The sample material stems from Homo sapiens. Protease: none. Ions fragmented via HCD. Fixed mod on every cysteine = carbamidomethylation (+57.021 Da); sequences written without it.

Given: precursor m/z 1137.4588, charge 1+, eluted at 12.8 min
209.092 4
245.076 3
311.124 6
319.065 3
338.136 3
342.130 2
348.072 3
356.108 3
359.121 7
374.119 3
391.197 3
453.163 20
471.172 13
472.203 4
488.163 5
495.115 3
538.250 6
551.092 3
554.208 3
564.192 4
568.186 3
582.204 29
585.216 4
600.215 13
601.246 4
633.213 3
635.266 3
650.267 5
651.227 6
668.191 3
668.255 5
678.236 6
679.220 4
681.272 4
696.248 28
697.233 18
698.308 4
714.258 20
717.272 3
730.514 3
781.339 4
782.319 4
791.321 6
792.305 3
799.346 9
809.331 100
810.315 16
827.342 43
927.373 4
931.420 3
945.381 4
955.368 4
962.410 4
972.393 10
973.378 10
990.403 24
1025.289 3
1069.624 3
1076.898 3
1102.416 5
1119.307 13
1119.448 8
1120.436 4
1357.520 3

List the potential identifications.
1) EPEDENLYE (very strong, 99%)

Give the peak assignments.
b7-H2O 809.331, b7 827.342, b5-H2O 582.204, b6-H2O 696.248, b8 990.403, b6 714.258, b4-H2O 453.163, b6-NH3 697.233, b7-NH3 810.315, b4 471.172, b5 600.215, b8-H2O 972.393, b8-NH3 973.378, a7 799.346, precursor-H2O 1119.448, int DEN 359.121, y2 311.124, y4 538.250, y5-NH3 650.267, int EDEN 488.163, int PEDEN 585.216, a8 962.410, int DENL 472.203, precursor-NH3 1120.436, y6 782.319, int PEDENL 698.308, int NLY 391.197, int EDE-H2O 356.108, int EDE 374.119, int ED 245.076, int PED 342.130

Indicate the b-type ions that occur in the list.
b4, b5, b6, b7 and b8.

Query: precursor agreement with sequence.
Taking 1137.4582 as the calculated m/z, the error equals +0.5 ppm.